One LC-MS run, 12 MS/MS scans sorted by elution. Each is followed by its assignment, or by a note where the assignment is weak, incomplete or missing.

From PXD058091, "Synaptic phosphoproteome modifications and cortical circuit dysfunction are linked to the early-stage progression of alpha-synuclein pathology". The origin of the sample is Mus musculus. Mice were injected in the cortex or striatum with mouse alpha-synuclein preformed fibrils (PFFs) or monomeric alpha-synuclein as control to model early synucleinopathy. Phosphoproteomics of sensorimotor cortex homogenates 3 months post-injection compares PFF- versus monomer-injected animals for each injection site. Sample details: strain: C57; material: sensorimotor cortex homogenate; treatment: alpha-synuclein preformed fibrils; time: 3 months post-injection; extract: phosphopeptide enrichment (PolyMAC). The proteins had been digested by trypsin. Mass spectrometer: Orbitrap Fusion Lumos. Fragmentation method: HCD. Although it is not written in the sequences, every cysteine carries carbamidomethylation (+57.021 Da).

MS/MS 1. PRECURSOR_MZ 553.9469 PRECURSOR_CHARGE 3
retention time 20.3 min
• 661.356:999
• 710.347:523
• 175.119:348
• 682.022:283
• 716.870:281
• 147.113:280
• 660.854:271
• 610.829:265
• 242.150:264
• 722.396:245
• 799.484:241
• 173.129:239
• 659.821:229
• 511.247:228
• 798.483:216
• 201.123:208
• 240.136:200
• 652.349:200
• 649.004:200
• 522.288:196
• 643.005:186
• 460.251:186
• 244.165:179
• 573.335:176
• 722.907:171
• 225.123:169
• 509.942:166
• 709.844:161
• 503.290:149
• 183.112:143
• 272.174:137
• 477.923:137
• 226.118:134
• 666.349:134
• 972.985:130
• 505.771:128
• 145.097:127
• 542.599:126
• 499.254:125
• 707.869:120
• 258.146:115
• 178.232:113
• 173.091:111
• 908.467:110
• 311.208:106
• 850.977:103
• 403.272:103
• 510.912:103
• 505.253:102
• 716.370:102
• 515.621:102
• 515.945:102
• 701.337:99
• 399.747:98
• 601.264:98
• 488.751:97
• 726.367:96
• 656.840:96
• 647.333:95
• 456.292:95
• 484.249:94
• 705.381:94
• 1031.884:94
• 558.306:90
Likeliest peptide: LQTSQHS(ph)PKLGVER
Est. probability: 70%
Alternatives: LQTS(ph)QHSPKLGVER (confidence 10%); LQT(ph)SQHSPKLGVER (confidence 5%)
Ion assignments for the first candidate: 175.119 y1; 460.251 y4; 573.335 y5; 798.483 y7; 399.747 y7 2+; 709.844 y12 2+; 242.150 b2; 660.854 y12-H3PO4 2+; 225.123 b2-NH3

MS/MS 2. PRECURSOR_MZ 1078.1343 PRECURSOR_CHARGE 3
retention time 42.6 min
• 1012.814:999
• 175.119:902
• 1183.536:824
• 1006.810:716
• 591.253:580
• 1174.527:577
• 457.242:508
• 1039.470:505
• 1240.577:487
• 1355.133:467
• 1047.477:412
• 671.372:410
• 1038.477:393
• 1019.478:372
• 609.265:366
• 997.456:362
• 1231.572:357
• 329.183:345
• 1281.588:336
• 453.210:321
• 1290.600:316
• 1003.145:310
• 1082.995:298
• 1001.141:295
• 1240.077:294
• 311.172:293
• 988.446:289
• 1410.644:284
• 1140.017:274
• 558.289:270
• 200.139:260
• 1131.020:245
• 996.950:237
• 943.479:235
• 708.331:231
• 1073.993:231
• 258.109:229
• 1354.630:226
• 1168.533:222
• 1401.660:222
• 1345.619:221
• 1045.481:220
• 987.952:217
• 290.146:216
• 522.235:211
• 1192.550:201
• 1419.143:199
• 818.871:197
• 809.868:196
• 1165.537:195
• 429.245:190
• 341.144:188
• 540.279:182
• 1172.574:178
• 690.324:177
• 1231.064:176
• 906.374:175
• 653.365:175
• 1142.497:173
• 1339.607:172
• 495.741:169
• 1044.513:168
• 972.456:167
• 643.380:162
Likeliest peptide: KAEGATLSNATGAVESTS(ph)QAGDRGSVSS(ph)YDR
Est. probability: 30%
Alternatives: KAEGATLSNATGAVES(ph)TSQAGDRGSVSS(ph)YDR (confidence 20%); KAEGATLSNATGAVESTSQAGDRGS(ph)VSS(ph)YDR (confidence 20%); KAEGATLSNATGAVEST(ph)SQAGDRGSVSS(ph)YDR (confidence 10%)
Ion assignments for the first candidate: 175.119 y1; 290.146 y2; 453.210 y3; 200.139 b2; 329.183 b3; 457.242 b5; 558.289 b6; 671.372 b7; 943.479 b10; 1044.513 b11; 1172.574 b13; 522.235 y4-H3PO4; 609.265 y5-H3PO4; 708.331 y6-H3PO4; 690.324 y13-H3PO4 2+; 1339.607 y26-H3PO4 2+; 311.172 b3-H2O; 540.279 b6-H2O; 653.365 b7-H2O; 997.456 b21-H2O 2+; 429.245 a5; 643.380 a7; 1045.481 precursor-H3PO4 3+; 258.109 internal AEG

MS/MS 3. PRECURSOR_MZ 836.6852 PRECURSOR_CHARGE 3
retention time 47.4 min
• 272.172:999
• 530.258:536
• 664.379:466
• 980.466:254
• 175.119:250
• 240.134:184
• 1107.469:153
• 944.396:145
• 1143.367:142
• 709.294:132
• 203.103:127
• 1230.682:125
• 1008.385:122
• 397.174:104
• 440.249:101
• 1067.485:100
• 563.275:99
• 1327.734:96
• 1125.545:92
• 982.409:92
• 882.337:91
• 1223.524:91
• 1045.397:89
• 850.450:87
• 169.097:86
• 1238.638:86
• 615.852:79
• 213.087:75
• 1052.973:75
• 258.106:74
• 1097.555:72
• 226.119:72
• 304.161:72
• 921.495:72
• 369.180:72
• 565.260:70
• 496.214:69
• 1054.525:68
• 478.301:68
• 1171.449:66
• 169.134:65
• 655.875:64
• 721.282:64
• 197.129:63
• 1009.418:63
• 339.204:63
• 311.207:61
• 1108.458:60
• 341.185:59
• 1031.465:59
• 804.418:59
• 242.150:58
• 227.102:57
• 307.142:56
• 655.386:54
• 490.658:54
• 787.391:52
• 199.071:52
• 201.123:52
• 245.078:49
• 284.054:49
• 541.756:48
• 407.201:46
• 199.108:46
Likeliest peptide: S(ph)QNSHGSSDYINASPIMDHDPR
Est. probability: 30%
Alternatives: SQNS(ph)HGSSDYINASPIMDHDPR (confidence 25%); SQNSHGSS(ph)DYINASPIMDHDPR (confidence 15%); SQNSHGS(ph)SDYINASPIMDHDPR (confidence 15%)
Ion assignments for the first candidate: 175.119 y1; 272.172 y2; 980.466 y8; 1067.485 y9; 490.658 b9 2+; 1143.367 b10; 721.282 b13 2+; 882.337 b9-H3PO4; 1045.397 b10-H3PO4; 709.294 internal PIMDHD

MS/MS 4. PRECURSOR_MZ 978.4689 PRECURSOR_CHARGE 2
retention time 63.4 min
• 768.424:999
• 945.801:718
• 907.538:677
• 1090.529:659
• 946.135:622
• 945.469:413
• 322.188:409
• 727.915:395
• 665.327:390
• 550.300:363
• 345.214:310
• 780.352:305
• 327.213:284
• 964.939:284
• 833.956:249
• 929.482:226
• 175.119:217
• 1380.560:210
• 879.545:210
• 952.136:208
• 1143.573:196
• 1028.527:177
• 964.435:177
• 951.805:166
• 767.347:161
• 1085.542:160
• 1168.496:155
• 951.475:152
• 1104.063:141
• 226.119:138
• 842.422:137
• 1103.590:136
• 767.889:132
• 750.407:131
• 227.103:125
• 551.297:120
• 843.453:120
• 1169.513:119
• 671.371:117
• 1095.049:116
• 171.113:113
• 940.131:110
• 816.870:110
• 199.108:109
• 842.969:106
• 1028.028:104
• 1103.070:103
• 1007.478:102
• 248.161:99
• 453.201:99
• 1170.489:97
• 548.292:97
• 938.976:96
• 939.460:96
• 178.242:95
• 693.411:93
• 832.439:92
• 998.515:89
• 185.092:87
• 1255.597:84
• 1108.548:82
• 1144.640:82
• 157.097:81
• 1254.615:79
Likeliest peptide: (pyro)-QVLPSGASHFT(ph)PPQTPTK
Est. probability: 85%
Alternatives: none
Ion assignments: 248.161 y2; 345.214 y3; 671.371 y6; 768.424 y7; 816.870 y15 2+; 1007.478 b10; 750.407 y7-H2O; 998.515 y9-H3PO4; 767.889 y15-H3PO4 2+; 842.422 b9-H2O; 1090.529 b11-H3PO4; 1170.489 b11-H2O; 929.482 precursor-H3PO4 2+

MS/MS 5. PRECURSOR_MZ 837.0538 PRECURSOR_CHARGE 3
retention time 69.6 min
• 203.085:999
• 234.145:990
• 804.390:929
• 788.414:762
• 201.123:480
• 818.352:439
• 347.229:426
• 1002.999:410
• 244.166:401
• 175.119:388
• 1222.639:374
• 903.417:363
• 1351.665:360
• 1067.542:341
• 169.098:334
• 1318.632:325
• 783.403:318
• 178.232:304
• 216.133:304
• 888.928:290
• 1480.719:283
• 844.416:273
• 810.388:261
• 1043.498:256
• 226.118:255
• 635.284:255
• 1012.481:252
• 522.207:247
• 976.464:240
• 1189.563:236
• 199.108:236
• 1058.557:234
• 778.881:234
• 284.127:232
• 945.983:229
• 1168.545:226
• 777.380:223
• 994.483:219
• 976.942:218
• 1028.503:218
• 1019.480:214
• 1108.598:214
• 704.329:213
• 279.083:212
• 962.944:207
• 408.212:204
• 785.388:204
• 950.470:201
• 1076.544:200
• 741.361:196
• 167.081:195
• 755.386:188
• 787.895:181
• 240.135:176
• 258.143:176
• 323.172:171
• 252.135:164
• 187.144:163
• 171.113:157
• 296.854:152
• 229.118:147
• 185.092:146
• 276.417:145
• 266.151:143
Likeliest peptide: MM(ox)KDIS(ph)NLEENDETRFILSK
Est. probability: 55%
Alternatives: M(ox)MKDIS(ph)NLEENDETRFILSK (confidence 40%)
Ion assignments for the first candidate: 234.145 y2; 347.229 y3; 1108.598 y9; 1222.639 y10; 1351.665 y11; 1480.719 y12; 994.483 y16 2+; 1189.563 y19 2+; 279.083 b2; 522.207 b4; 635.284 b5; 216.133 y2-H2O; 788.414 y13-H2O 2+; 888.928 y15-H3PO4 2+; 1002.999 y17-H3PO4 2+; 818.352 b7-H3PO4; 804.390 precursor-H3PO4 3+

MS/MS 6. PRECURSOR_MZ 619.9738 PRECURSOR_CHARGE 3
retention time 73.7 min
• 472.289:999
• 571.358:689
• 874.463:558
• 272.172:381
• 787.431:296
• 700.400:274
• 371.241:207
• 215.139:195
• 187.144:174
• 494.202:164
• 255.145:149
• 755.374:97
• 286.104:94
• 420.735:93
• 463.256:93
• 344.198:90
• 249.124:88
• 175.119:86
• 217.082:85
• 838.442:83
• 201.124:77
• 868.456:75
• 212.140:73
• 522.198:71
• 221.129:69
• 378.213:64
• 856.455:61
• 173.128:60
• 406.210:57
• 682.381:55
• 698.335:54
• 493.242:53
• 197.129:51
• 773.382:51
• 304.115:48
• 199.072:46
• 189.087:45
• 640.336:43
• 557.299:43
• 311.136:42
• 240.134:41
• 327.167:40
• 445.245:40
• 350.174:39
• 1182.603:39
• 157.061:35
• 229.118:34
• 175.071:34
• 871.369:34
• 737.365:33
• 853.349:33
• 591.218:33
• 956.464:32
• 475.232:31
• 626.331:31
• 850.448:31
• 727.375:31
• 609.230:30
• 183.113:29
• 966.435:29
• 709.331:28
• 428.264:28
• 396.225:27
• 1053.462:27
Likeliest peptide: ITFTPSS(ph)GISSEVTVPR
Est. probability: 75%
Alternatives: ITFTPS(ph)SGISSEVTVPR (confidence 25%)
Ion assignments for the first candidate: 175.119 y1; 272.172 y2; 371.241 y3; 472.289 y4; 571.358 y5; 700.400 y6; 787.431 y7; 874.463 y8; 698.335 y13 2+; 215.139 b2; 463.256 b4; 871.369 b8; 255.145 y2-NH3; 856.455 y8-H2O; 557.299 y11-H3PO4 2+; 197.129 b2-H2O; 344.198 b3-H2O; 445.245 b4-H2O; 773.382 b8-H3PO4; 853.349 b8-H2O; 966.435 b9-H2O; 1053.462 b10-H2O; 187.144 a2; 157.061 internal SS-H2O; 173.128 internal IS-CO; 175.071 internal SS; 183.113 internal IS-H2O; 189.087 internal SE-CO; 199.072 internal SE-H2O; 201.124 internal IS; 217.082 internal SE; 221.129 internal TF-CO; 229.118 internal EV; 249.124 internal TF; 286.104 internal SSE-H2O; 304.115 internal SSE; 350.174 internal TFT; 522.198 internal PSS(ph)GI; 609.230 internal PSS(ph)GIS

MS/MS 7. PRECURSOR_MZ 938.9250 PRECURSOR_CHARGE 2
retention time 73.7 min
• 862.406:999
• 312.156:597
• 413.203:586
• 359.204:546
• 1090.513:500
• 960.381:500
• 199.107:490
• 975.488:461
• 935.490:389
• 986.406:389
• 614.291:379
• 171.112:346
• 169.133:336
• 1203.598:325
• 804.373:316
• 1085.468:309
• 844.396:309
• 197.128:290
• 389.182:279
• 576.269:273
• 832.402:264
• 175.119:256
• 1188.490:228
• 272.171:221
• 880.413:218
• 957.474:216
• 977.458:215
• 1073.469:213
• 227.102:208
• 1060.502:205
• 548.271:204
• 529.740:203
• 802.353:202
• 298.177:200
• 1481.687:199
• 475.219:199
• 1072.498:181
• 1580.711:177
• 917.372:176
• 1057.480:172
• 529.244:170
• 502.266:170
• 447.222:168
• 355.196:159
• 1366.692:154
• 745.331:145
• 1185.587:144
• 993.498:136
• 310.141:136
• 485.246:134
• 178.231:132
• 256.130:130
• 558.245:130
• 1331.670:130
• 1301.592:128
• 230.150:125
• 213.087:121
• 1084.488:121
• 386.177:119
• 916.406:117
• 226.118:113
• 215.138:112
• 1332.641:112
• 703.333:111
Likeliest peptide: TPVDYIDLPYSSS(ph)PSR
Est. probability: 70%
Alternatives: TPVDYIDLPYS(ph)SSPSR (confidence 15%); TPVDYIDLPYSS(ph)SPSR (confidence 10%)
Ion assignments for the first candidate: 175.119 y1; 359.204 y3; 960.381 y8; 1073.469 y9; 1188.490 y10; 1301.592 y11; 199.107 b2; 298.177 b3; 413.203 b4; 576.269 b5; 804.373 b7; 862.406 y8-H3PO4; 975.488 y9-H3PO4; 1090.513 y10-H3PO4; 1203.598 y11-H3PO4; 1481.687 y13-H3PO4; 171.112 a2; 548.271 a5; 169.133 internal PV-CO; 197.128 internal PV; 312.156 internal PVD; 475.219 internal PVDY; 703.333 internal PVDYID

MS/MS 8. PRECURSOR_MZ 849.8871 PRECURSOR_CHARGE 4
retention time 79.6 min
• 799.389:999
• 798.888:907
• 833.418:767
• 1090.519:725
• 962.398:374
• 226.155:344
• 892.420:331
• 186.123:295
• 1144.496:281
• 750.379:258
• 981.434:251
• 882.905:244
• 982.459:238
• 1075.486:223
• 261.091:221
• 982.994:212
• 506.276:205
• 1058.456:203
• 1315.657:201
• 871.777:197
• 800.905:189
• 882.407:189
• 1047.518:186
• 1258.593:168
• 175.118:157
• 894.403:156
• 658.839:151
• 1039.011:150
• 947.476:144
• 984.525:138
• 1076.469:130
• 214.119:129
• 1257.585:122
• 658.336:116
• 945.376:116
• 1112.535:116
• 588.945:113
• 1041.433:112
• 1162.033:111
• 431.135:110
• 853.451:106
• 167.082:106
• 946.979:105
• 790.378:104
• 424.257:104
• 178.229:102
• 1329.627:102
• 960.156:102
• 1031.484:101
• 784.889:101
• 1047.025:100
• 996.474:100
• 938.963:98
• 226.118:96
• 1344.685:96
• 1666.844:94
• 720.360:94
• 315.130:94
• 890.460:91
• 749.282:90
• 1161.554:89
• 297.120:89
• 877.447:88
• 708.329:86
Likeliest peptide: NVGNNSFNDIMEANLPS(ph)PSPKPTPSSDMTVR
Est. probability: 95%
Alternatives: none
Ion assignments: 175.118 y1; 506.276 y4; 708.329 y6; 892.420 y8; 1090.519 y10; 1315.657 y12; 658.336 y12 2+; 750.379 y14 2+; 882.407 y16 2+; 1031.484 y19 2+; 214.119 b2; 962.398 b9; 1075.486 b10; 784.889 y15-H3PO4 2+; 833.418 y16-H3PO4 2+; 946.979 y18-H3PO4 2+; 1047.025 y20-H3PO4 2+; 1112.535 y21-H3PO4 2+; 945.376 b9-NH3; 1058.456 b10-NH3; 186.123 a2; 297.120 internal EAN-H2O; 315.130 internal EAN; 424.257 internal PKPT; 658.839 y12 2+ isotope; 882.905 y16 2+ isotope; 947.476 y18-H3PO4 2+ isotope; 1047.518 y20-H3PO4 2+ isotope

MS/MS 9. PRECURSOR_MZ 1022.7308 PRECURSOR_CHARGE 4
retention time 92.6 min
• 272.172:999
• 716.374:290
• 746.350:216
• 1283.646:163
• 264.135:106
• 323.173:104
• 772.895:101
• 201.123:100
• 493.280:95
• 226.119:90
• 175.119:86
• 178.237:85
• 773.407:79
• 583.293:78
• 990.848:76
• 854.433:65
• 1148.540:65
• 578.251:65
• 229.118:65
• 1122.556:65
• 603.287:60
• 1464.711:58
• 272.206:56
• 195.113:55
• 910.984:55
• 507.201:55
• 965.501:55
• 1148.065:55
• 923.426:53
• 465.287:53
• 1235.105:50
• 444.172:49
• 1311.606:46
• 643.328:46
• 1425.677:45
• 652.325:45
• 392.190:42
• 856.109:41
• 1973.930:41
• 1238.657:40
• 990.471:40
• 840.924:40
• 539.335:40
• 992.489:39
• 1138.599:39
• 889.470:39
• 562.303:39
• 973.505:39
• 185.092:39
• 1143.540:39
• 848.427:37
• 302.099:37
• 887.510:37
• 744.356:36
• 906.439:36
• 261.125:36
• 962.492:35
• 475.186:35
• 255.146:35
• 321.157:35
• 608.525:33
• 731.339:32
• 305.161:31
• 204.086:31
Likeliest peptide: DLYDAMPGS(ph)PPQGLPPQPYPIATHGGSIQYIPFDDPR
Est. probability: 90%
Alternatives: none
Ion assignments: 175.119 y1; 272.172 y2; 746.350 y6; 1464.711 y13; 992.489 y18 2+; 1122.556 y20 2+; 1235.105 y22 2+; 1283.646 y23 2+; 856.109 y23 3+; 229.118 b2; 507.201 b4; 578.251 b5; 255.146 y2-NH3; 201.123 a2; 195.113 internal PP; 226.119 internal PQ; 261.125 internal PY; 323.173 internal PPQ; 493.280 internal PPQGL

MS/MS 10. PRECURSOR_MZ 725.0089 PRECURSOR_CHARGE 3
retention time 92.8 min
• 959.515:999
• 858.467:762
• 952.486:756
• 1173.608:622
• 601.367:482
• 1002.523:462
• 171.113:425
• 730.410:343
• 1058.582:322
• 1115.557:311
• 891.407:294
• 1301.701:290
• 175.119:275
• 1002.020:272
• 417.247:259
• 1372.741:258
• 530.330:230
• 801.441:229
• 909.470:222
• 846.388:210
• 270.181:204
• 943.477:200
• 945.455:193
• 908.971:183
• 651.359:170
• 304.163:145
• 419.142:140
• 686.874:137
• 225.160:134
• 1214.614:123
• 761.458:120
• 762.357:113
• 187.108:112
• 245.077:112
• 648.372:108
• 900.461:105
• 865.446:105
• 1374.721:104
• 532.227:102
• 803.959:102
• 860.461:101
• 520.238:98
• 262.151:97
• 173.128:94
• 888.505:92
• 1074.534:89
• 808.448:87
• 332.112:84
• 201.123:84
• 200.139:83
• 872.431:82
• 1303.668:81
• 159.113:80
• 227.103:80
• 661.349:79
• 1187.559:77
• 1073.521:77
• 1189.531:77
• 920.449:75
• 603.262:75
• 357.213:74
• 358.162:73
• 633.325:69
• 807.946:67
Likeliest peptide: AMSIASILTNT(ph)VEELEESR
Est. probability: 70%
Alternatives: AMSIAS(ph)ILTNTVEELEESR (confidence 10%); AMS(ph)IASILTNTVEELEESR (confidence 5%)
Ion assignments for the first candidate: 175.119 y1; 262.151 y2; 520.238 y4; 633.325 y5; 762.357 y6; 891.407 y7; 1002.523 b10; 1073.521 y9-H3PO4; 1187.559 y10-H3PO4; 1074.534 y9-H3PO4 isotope
Apparently also in the isolation window: GLVSSDELAKDVTGAEALLER (3+), giving 171.113 b2; 270.181 b3; 304.163 y2; 357.213 b4; 417.247 y3; 530.330 y4; 601.367 y5; 730.410 y6; 801.441 y7; 858.467 y8; 872.431 b9; 959.515 y9; 1058.582 y10; 1115.557 b11; 1173.608 y11; 1301.701 y12; 1372.741 y13

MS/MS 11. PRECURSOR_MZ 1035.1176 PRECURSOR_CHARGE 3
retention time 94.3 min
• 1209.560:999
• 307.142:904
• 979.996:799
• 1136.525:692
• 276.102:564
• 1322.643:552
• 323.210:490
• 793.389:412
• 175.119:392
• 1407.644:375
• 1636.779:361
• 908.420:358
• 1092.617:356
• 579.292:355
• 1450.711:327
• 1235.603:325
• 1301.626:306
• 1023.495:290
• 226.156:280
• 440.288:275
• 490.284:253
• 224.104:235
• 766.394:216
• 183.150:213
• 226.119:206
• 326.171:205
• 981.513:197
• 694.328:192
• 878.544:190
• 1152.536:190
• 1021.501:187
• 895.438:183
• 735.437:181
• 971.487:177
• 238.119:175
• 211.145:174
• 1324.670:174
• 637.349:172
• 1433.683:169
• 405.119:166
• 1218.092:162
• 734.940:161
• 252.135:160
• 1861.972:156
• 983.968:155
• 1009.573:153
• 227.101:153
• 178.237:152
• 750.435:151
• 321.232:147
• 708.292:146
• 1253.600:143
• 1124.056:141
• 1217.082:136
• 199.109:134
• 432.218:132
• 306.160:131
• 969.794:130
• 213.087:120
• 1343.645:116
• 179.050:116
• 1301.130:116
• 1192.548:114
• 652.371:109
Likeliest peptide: S(ph)PGT(ph)PAGEGSGSPPKWQIGEQEFEALMR
Est. probability: 98%
Alternatives: none
Ion assignments: 175.119 y1; 306.160 y2; 490.284 y4; 766.394 y6; 895.438 y7; 1023.495 y8; 1152.536 y9; 1209.560 y10; 1322.643 y11; 1450.711 y12; 1636.779 y13; 979.996 y16 2+; 1124.056 y20 2+; 1217.082 y22 2+; 1301.130 y24 2+; 1433.683 y12-NH3; 971.487 y16-NH3 2+; 224.104 b3-H3PO4; 405.119 b4-H3PO4; 226.119 internal PAG; 323.210 internal PPK; 637.349 internal PPKWQ; 750.435 internal PPKWQI; 1301.626 y24 2+ isotope

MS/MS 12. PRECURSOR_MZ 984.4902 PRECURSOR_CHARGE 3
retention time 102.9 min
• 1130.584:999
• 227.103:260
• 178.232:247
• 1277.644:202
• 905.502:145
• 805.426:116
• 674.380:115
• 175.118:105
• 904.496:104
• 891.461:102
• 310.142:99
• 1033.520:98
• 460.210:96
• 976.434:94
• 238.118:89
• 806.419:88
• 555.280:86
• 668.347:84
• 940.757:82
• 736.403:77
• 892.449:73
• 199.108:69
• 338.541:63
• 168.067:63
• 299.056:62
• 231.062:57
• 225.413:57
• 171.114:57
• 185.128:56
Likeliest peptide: AVATS(ph)PSLEAPETLNLFPEVMLESGLR
Est. probability: 60%
Alternatives: AVATSPS(ph)LEAPETLNLFPEVMLESGLR (confidence 10%); AVAT(ph)SPSLEAPETLNLFPEVMLESGLR (confidence 10%); AVATSPSLEAPET(ph)LNLFPEVMLESGLR (confidence 10%)
Ion assignments for the first candidate: 175.118 y1; 674.380 y6; 805.426 y7; 904.496 y8; 1033.520 y9; 1130.584 y10; 1277.644 y11; 171.114 b2; 199.108 internal PE-CO; 227.103 internal PE